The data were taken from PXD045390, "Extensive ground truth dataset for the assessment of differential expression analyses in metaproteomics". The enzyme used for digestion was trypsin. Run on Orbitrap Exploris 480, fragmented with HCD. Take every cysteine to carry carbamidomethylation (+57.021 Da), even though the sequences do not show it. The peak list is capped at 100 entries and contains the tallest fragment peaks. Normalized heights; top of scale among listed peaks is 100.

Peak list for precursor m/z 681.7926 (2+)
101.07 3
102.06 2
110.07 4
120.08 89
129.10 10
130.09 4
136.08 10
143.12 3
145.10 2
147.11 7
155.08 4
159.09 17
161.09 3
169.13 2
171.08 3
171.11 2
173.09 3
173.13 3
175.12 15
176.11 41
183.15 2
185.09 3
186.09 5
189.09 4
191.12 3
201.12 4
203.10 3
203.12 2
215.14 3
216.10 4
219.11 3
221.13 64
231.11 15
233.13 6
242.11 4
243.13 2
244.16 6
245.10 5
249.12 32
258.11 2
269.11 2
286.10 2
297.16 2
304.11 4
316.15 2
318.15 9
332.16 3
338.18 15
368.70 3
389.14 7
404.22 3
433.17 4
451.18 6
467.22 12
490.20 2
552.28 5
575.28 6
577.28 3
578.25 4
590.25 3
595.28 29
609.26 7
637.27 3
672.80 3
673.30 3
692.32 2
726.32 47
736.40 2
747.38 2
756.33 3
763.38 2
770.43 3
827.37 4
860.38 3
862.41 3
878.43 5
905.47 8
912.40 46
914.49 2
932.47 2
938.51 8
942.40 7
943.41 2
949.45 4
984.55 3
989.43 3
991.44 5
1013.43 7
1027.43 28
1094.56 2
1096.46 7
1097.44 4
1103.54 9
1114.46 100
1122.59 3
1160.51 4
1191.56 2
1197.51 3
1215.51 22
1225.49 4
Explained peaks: y1 (175.12), y2 (338.18), y3 (467.22), y4 (595.28), y5 (726.32), y6 (912.40), y7 (1027.43), y8 (1114.46), y9 (1215.51), b2 (249.12), b4 (451.18), b5 (637.27), y4-17 (578.25), y8-18 (1096.46), y8-17 (1097.44), y9-18 (1197.51), b2-18 (231.11), b3-18 (318.15), b4-18 (433.17), a2 (221.13), a5 (609.26), int(TS-28) (161.09), int(TS-18) (171.08), int(TS) (189.09), int(QE) (258.11), int(TSD-18) (286.10), int(TSD) (304.11), int(SDW) (389.14), imm Q (101.07), imm E (102.06), imm F (120.08), imm Y (136.08), imm W (159.09)
Proposed peptides:
  FTSDWMQEYR - very high
Chemical formula: C61H83N15O19S
Theoretical neutral mass: 1361.5710 Da
Mass error: -0.3 ppm
Bonds covered: 9 of 9
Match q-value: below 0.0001
Observed mass: 1361.571 Da
Residues whose order the peaks leave open: none